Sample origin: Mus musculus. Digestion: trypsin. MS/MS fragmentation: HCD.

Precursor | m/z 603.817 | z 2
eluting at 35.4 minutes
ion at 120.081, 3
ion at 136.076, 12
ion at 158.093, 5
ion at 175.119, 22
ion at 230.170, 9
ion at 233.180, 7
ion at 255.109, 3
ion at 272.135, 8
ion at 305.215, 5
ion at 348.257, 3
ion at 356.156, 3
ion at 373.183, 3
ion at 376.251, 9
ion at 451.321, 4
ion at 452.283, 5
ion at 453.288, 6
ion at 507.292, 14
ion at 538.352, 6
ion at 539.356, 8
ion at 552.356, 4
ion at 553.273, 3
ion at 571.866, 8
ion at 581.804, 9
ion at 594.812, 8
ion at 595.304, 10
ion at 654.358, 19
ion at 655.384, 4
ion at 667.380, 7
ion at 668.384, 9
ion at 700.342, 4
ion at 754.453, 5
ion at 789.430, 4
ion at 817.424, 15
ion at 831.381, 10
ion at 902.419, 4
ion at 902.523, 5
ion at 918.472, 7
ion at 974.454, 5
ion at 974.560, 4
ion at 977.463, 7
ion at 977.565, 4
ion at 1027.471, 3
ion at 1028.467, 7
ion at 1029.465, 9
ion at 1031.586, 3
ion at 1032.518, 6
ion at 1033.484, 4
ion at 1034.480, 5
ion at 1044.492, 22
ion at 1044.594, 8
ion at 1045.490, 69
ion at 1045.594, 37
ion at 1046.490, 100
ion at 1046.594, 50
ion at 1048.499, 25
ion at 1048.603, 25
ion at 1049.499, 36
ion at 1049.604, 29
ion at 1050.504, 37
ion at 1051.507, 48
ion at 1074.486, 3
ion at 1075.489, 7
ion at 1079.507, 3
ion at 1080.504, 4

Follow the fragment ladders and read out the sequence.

The precursor at m/z 603.817 with charge 2+ has a neutral mass of 1205.619 Da.

The y series is read from the C-terminus and starts from water plus a proton (19.018):
y1 175.119: +156.101 = R
y? 553.273: +378.154 = a gap, not read here
y? 700.342: +147.069 = F
y? 831.381: +131.039 = M
Spacing between the final y ion and MH+: 375.25 = A with the terminal +304.21

b series, N-terminal end first, starting from the mass of a proton (1.007):
b1 376.251: +375.244 = A with the terminal +304.21
b2 507.292: +131.041 = M
b3 654.358: +147.066 = F
b4 817.424: +163.066 = Y
b5 918.472: +101.048 = T
b6 1032.518: +114.046 = N
Step from the last b ion to MH+ less water: 156.10 = R

So the match is [TMTpro]-AMFYTNR, and its mass works out to 1205.619 Da.

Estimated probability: 0.99
Assignments:
* 120.081 = imm. F
* 136.076 = imm. Y
* 158.093 = y1-NH3
* 175.119 = y1
* 272.135 = y2-NH3
* 305.215 = whole tag
* 348.257 = a1
* 373.183 = y3-NH3
* 376.251 = b1
* 507.292 = b2
* 553.273 = y4
* 594.812 = precursor-H2O++
* 595.304 = precursor-NH3++
* 654.358 = b3
* 700.342 = y5
* 789.430 = a4
* 817.424 = b4
* 831.381 = y6
* 918.472 = b5
* 1032.518 = b6